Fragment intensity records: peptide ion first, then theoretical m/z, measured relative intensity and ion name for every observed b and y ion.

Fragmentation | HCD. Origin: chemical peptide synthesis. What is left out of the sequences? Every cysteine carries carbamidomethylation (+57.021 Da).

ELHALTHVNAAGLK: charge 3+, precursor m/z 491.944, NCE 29
147.11,946 = y1
159.11,120 = y3²⁺
226.12,195 = b4²⁺
243.13,118 = b2
260.20,69 = y2
317.22,105 = y3
380.19,326 = b3
388.26,69 = y4
401.71,448 = b7²⁺
405.24,390 = y8²⁺
451.25,189 = b8²⁺
455.76,405 = y9²⁺
512.30,209 = y10²⁺
543.79,281 = b10²⁺
547.82,999 = y11²⁺
573.34,782 = y6
579.31,294 = b11²⁺
607.82,397 = b12²⁺
616.35,927 = y12²⁺
672.40,388 = y7

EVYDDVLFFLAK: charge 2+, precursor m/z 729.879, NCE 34
147.11,371 = y1
218.15,762 = y2
229.12,896 = b2
331.23,720 = y3
369.73,3 = y6²⁺
392.18,43 = b3
478.30,999 = y4
507.21,56 = b4
622.24,43 = b5
625.37,890 = y5
665.36,3 = y11²⁺
721.30,21 = b6
738.45,876 = y6
834.39,12 = b7
837.52,310 = y7
952.55,440 = y8
1067.58,579 = y9
1230.64,589 = y10
1329.71,8 = y11

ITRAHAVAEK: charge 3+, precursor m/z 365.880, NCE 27
147.11,264 = y1
290.17,686 = b5²⁺
325.69,680 = b6²⁺
347.19,282 = y3
375.22,193 = b7²⁺
410.74,174 = b8²⁺
446.26,185 = y4
491.78,999 = y9²⁺
517.30,239 = y5
579.34,253 = b5

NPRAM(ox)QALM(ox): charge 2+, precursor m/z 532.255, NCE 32
166.05,999 = y1
212.10,11 = b2
279.14,298 = y2
293.64,27 = b5²⁺
350.17,33 = y3
357.67,249 = b6²⁺
368.20,34 = b3
393.19,181 = b7²⁺
439.24,32 = b4
449.73,28 = b8²⁺
475.23,12 = y8²⁺
586.28,145 = b5
714.34,183 = b6
785.37,455 = b7
898.46,351 = b8

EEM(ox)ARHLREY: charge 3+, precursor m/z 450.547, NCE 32
182.08,364 = y1
437.24,562 = y6²⁺
467.22,360 = y3
472.76,999 = y7²⁺
546.27,322 = y8²⁺
580.31,943 = y4
610.80,434 = y9²⁺
717.37,448 = y5

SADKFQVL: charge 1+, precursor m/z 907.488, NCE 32
132.10,52 = y1
159.08,111 = b2
231.17,22 = y2
274.10,207 = b3
359.23,21 = y3
402.20,370 = b4
549.27,999 = b5
634.39,68 = y5
677.33,524 = b6
749.42,36 = y6
776.39,365 = b7

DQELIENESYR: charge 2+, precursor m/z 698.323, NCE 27
175.12,57 = y1
244.09,725 = b2
338.18,46 = y2
373.14,813 = b3
425.21,126 = y3
455.72,12 = y7²⁺
486.22,495 = b4
512.26,4 = y8²⁺
554.26,80 = y4
576.78,15 = y9²⁺
599.30,84 = b5
640.81,8 = y10²⁺
668.30,311 = y5
728.35,28 = b6
797.34,999 = y6
910.43,939 = y7
971.43,15 = b8
1023.51,496 = y8
1152.55,449 = y9

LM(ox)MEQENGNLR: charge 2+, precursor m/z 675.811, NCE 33
175.12,159 = y1
261.13,442 = b2
288.20,49 = y2
392.17,95 = b3
402.25,33 = y3
459.27,85 = y4
521.21,30 = b4
573.31,244 = y5
619.27,56 = y10²⁺
702.35,259 = y6
778.31,23 = b6
830.41,464 = y7
959.45,442 = y8
1090.49,999 = y9
1237.53,25 = y10

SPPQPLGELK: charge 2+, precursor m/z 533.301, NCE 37
147.11,108 = y1
185.09,312 = b2
260.20,171 = y2
282.14,44 = b3
328.70,4 = y6²⁺
389.24,20 = y3
410.20,37 = b4
441.26,69 = y8²⁺
446.26,169 = y4
489.78,170 = y9²⁺
507.26,20 = b5
559.34,64 = y5
620.34,10 = b6
656.40,999 = y6
784.46,24 = y7
806.40,5 = b8
881.51,512 = y8
978.56,6 = y9

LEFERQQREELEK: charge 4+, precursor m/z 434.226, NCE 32
147.11,530 = y1
243.13,184 = b2
276.16,63 = y2
389.24,44 = y3
402.22,17 = y6²⁺
405.89,40 = y9³⁺
448.90,54 = y10³⁺
466.24,17 = b7²⁺
466.25,17 = y7²⁺
486.92,7 = b11³⁺
497.92,835 = y11³⁺
518.28,17 = y4
529.93,7 = b12³⁺
530.28,39 = y8²⁺
540.94,999 = y12³⁺
608.81,309 = b9²⁺
647.32,37 = y5
672.85,71 = y10²⁺
673.33,901 = b10²⁺
746.38,95 = y11²⁺
794.39,4 = b12²⁺
803.40,6 = b6

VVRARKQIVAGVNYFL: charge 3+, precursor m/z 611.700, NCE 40
132.10,86 = y1
199.14,17 = b2
279.17,128 = y2
355.25,20 = b3
355.74,10 = b6²⁺
419.77,19 = b7²⁺
426.28,7 = b4
476.31,21 = b8²⁺
525.85,45 = b9²⁺
561.37,48 = b10²⁺
582.38,25 = b5
589.88,329 = b11²⁺
639.41,202 = b12²⁺
696.43,999 = b13²⁺
777.96,68 = b14²⁺
1178.75,8 = b11
1391.86,9 = b13

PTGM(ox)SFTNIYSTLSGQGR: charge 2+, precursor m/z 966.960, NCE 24
175.12,58 = y1
199.11,63 = b2
232.14,198 = y2
256.13,59 = b3
360.20,61 = y3
403.16,239 = b4
417.22,241 = y4
490.20,88 = b5
504.25,393 = y5
617.34,197 = y6
637.27,104 = b6
718.38,182 = y7
738.31,96 = b7
805.42,560 = y8
852.36,130 = b8
867.91,172 = y16²⁺
918.43,78 = y17²⁺
965.44,312 = b9
968.48,999 = y9
1081.56,199 = y10
1128.50,95 = b10
1195.61,277 = y11
1215.54,37 = b11
1296.65,324 = y12
1316.58,19 = b12
1429.67,52 = b13
1443.72,132 = y13
1516.70,32 = b14
1530.75,160 = y14
1701.78,17 = b16
1734.81,36 = y16

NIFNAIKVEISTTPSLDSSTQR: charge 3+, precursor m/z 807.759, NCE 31
175.12,81 = y1
228.13,249 = b2
303.18,13 = y2
375.20,86 = b3
404.23,14 = y3
489.25,28 = b4
491.26,41 = y4
495.75,483 = y9²⁺
515.29,44 = b9²⁺
546.27,63 = y10²⁺
560.28,123 = b5
571.83,25 = b10²⁺
578.29,215 = y5
673.37,103 = b6
693.32,208 = y6
806.40,106 = y7
874.95,31 = y16²⁺
893.43,154 = y8
900.53,53 = b8
931.50,12 = y17²⁺
990.49,999 = y9
1024.04,23 = y19²⁺
1029.57,117 = b9
1091.53,105 = y10
1097.57,74 = y20²⁺
1142.66,56 = b10
1192.58,49 = y11
1229.69,31 = b11
1279.61,77 = y12
1392.70,17 = y13
1431.78,15 = b13
1521.74,22 = y14

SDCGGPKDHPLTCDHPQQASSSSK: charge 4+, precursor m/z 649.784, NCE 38
147.11,464 = y1
203.07,325 = b2
234.14,478 = y2
321.18,272 = y3
408.21,177 = y4
460.23,764 = y9²⁺
495.24,300 = y5
528.76,112 = y10²⁺
548.25,264 = y15³⁺
632.28,116 = y17³⁺
666.29,141 = y12²⁺
694.34,410 = y7
707.33,172 = y19³⁺
716.81,703 = y13²⁺
745.35,356 = y21³⁺
770.81,181 = b14²⁺
773.35,284 = y14²⁺
798.69,174 = y22³⁺
817.31,241 = b8
821.88,684 = y15²⁺
822.40,614 = y8
839.34,152 = b15²⁺
919.45,999 = y9
954.37,516 = b9